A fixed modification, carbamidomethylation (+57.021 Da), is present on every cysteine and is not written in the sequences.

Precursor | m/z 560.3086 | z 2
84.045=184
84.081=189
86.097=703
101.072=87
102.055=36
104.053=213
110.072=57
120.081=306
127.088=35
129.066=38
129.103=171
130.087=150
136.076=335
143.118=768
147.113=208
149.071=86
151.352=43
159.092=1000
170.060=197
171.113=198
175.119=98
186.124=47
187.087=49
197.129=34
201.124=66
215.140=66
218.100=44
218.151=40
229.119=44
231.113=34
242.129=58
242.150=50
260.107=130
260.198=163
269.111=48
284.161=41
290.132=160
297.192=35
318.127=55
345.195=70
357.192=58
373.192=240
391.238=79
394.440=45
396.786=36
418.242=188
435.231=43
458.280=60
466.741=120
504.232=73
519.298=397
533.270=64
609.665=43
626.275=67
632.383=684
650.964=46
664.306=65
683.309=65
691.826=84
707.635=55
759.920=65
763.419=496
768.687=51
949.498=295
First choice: AVWMLGAMLK 99%
Modifications: none
Error: +4.1 ppm
Matched intensity: 68%
Precursor neutral mass: 1118.603 Da
Ion assignments: 84.081 [K-NH3 immonium], 86.097 [L/I immonium], 101.072 [internal-GA-CO], 104.053 [M immonium], 129.066 [internal-GA], 129.103 [y(1)-H2O], 130.087 [y(1)-NH3], 143.118 [a(2)], 147.113 [y(1)], 159.092 [W immonium], 171.113 [b(2)], 242.150 [internal-LGA], 260.107 [internal-GAM], 260.198 [y(2)], 290.132 [internal-WM-CO], 318.127 [internal-WM], 357.192 [b(3)], 373.192 [internal-MLGA], 391.238 [y(3)], 466.741 [y(8)-NH3++], 519.298 [y(5)], 632.383 [y(6)], 763.419 [y(7)], 949.498 [y(8)]

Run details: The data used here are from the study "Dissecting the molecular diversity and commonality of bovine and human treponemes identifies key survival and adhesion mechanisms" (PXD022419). Conditions of this sample: organism: Treponema phagedenis; material: cell pellet. Peptides were produced with trypsin as the protease. Note that the instrument was Q Exactive.